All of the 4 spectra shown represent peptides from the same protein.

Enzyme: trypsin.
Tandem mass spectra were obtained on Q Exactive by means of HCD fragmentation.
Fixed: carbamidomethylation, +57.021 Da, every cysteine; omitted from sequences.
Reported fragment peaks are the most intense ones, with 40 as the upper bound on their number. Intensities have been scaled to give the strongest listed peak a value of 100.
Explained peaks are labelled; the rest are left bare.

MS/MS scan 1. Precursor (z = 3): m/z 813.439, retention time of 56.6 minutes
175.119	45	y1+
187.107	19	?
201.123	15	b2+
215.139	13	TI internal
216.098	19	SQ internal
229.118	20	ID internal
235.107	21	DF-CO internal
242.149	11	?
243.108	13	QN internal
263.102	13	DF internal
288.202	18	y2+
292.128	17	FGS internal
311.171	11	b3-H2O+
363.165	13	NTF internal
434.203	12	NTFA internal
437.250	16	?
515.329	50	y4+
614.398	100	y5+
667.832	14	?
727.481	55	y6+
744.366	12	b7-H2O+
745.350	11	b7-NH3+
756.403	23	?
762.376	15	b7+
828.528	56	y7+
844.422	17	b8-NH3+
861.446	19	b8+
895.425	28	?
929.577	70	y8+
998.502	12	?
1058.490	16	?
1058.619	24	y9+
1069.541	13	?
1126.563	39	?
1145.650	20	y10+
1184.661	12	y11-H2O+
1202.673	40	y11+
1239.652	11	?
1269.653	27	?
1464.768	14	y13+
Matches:
1) LSQNTFAVIDFGSETTIVNILR	almost certain, 99%

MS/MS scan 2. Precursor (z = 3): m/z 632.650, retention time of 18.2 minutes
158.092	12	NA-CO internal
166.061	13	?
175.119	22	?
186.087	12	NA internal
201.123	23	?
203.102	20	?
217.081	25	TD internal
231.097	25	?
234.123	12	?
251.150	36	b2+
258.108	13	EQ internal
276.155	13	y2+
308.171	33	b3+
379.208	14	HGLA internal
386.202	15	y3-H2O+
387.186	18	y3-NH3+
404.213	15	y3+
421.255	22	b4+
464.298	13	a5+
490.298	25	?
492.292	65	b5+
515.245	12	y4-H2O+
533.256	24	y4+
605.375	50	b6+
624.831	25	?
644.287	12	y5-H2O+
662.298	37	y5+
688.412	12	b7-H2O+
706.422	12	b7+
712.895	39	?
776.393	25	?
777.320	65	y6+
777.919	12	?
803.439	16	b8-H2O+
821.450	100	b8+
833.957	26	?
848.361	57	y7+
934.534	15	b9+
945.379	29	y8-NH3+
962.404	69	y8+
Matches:
1) IHGLALTDINADEEQEK	almost certain, 99%

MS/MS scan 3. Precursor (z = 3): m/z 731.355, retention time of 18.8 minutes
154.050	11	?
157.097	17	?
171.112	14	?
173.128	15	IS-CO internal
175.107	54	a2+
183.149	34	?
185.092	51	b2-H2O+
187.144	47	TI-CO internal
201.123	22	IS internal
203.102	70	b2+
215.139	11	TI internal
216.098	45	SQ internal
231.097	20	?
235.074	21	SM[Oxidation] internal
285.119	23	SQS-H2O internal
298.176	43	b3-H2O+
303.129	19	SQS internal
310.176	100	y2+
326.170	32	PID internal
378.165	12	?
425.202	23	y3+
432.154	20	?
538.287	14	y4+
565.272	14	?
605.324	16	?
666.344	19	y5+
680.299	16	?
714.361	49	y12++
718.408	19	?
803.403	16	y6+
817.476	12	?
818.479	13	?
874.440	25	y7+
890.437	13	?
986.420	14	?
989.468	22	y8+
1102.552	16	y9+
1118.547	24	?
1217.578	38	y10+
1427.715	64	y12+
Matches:
1) TTISQSM[Oxidation]PIDLDAHQIDYK	almost certain, 99%

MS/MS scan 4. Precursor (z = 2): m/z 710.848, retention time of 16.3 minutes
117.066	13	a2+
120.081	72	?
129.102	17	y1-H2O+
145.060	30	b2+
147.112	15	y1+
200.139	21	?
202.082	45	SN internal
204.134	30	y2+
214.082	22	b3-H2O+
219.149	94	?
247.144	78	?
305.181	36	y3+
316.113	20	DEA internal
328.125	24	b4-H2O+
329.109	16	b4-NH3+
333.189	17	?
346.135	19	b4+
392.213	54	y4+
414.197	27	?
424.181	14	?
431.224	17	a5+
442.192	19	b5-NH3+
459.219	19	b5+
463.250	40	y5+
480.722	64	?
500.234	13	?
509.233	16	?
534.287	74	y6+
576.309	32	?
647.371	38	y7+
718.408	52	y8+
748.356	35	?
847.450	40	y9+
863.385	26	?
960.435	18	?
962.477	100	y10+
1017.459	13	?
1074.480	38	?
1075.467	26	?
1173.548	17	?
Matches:
1) GSSNIDEAIAASTGK	almost certain, 99%

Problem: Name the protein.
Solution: Type IV pilus assembly protein PilM (Cthe_2686, A3DIV6, Acetivibrio thermocellus).

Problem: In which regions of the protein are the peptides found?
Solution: TTISQSMPIDLDAHQIDYK (108-126), LSQNTFAVIDFGSETTIVNILR (200-221), GSSNIDEAIAASTGK (234-248), IHGLALTDINADEEQEK (259-275).

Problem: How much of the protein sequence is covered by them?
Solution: Coverage by residue: 73 of 367 (20%).